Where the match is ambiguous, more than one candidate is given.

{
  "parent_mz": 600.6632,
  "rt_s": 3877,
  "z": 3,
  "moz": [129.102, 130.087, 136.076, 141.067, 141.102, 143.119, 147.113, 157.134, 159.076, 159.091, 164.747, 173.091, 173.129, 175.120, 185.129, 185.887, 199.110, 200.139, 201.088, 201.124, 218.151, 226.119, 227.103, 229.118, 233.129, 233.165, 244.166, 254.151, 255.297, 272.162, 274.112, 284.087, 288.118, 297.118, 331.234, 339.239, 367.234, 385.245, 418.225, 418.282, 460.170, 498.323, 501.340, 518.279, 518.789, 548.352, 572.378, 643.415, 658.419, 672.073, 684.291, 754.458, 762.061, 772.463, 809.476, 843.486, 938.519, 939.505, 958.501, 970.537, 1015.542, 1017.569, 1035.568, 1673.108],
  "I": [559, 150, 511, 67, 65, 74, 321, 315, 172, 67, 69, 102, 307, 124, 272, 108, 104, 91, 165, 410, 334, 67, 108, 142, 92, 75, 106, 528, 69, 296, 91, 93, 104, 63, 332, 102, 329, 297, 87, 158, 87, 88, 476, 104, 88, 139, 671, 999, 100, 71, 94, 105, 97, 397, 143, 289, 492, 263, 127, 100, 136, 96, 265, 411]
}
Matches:
1. LASIISAEGDAEAAGLLAK [99%]
Precursor mass error: +0.1 ppm; Share of listed intensity explained: 59%; Bonds covered: 12 of 18; Observed mass: 1798.968 Da; Order not shown by the fragments: L1-A2, I5-E8, G9-D10, G15-L16
Assignments: {"129.102": "y1-H2O", "130.087": "y1-NH3", "141.067": "internal AS-H2O", "147.113": "y1", "157.134": "a2", "159.076": "internal AS", "173.091": "internal AE-CO", "185.129": "b2", "200.139": "y2-H2O", "201.088": "internal AE", "201.124": "y2-NH3", "218.151": "y2", "244.166": "a3", "254.151": "b3-H2O", "272.162": "b3", "288.118": "internal SAE", "331.234": "y3", "367.234": "b4-H2O", "385.245": "b4", "501.340": "y5", "572.378": "y6", "643.415": "y7", "772.463": "y8", "843.486": "y9", "1015.542": "y11"}

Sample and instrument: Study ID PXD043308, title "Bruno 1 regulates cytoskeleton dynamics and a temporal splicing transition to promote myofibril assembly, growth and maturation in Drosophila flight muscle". Sampled organism(s): Drosophila melanogaster. Proteins were cut into peptides with trypsin. Which instrument and fragmentation? Q Exactive HF and HCD.